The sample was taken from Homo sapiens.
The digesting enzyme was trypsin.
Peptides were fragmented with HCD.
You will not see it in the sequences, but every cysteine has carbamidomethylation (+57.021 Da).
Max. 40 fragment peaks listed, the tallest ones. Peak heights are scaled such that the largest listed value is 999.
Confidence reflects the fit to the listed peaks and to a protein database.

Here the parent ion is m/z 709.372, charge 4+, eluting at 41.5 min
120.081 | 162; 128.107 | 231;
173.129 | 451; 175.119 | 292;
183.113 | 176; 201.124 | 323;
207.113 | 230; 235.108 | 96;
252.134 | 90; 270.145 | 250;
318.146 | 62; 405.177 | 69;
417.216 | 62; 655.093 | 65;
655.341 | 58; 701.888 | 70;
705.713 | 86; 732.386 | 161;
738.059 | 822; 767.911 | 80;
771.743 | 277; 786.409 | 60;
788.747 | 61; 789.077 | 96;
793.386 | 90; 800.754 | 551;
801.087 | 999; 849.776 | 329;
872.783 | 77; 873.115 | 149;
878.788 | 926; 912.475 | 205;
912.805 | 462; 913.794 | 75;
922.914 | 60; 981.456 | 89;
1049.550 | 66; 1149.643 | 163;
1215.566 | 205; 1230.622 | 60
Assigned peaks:
- 175.119: y1 +R
- 1149.643: y10
- 767.911: y13^2 +N(deam)NR
- 705.713: y18^3
- 738.059: y19^3 +P
- 771.743: y20^3 +T
- 800.754: y21^3 +S
- 849.776: y22^3 +F
- 878.788: y23^3 +S
- 912.475: y24^3 +T
- 201.124: b2 +VT
- 701.888: y12-NH3^2
- 1049.550: y18-NH3^2
- 183.113: b2-H2O
- 270.145: b3-H2O
- 417.216: b4-H2O
- 173.129: a2
- 207.113: internal SF-CO
- 235.108: internal SF
- 120.081: Imm-F
- 801.087: y21^3 iso1
- 912.805: y24^3 iso1
Suggested sequence: VTSFSTPPTPERN(deam)NRPAFFSPSLKR (confidence 45%); VTSFSTPPTPERNN(deam)RPAFFSPSLKR (confidence 40%)
Protein: Uncharacterized protein KIAA0930 (KIAA0930, Q6ICG6) | Protein positions: 285-309 | Taxon: Homo sapiens | Observed mass: 2833.459 Da